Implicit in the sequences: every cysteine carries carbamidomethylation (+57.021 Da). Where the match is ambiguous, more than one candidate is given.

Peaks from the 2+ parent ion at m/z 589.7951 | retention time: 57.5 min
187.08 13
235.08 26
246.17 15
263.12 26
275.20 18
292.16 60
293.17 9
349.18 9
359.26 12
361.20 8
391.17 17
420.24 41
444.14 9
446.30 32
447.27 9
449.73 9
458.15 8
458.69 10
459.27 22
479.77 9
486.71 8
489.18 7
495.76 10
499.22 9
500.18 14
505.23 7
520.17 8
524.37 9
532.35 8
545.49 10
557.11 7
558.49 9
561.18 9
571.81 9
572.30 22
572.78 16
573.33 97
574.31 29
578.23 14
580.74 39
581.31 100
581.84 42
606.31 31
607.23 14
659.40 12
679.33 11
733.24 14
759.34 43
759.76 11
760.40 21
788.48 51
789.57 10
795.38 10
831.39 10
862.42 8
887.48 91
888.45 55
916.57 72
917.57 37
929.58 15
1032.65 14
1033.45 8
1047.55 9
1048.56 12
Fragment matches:
- a(2), 235.08
- y(2), 246.17
- b(2), 263.12
- y(3), 359.26
- b(3), 391.17
- y(4), 446.30
- y(4) isotope, 447.27
- b(4), 520.17
- y(9)++, 524.37
- y(5), 545.49
- precursor-H2O++, 580.74
- y(6), 659.40
- b(6), 733.24
- y(7), 788.48
- y(7) isotope, 789.57
- y(8), 916.57
- y(8) isotope, 917.57
- b(9), 1032.65
- y(9), 1047.55
Call: MMQENVSLVK (prob. 99%)
Molecular formula: C49H87N13O16S2; Mass error: -6.7 ppm; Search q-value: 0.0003; Precursor neutral mass: 1177.576 Da; Order not fixed by the main ion series: none

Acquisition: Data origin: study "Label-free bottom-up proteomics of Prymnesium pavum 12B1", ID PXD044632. The origin of the sample is Prymnesium parvum. Recorded for this sample: strain: 12B1; material: lyophilized cell pellet; extract: tryptic peptides (urea/SDS lysate). Peptides were produced with trypsin as the protease. Which instrument and fragmentation? Orbitrap Fusion and CID. Fragment tolerance: 0.5 m/z.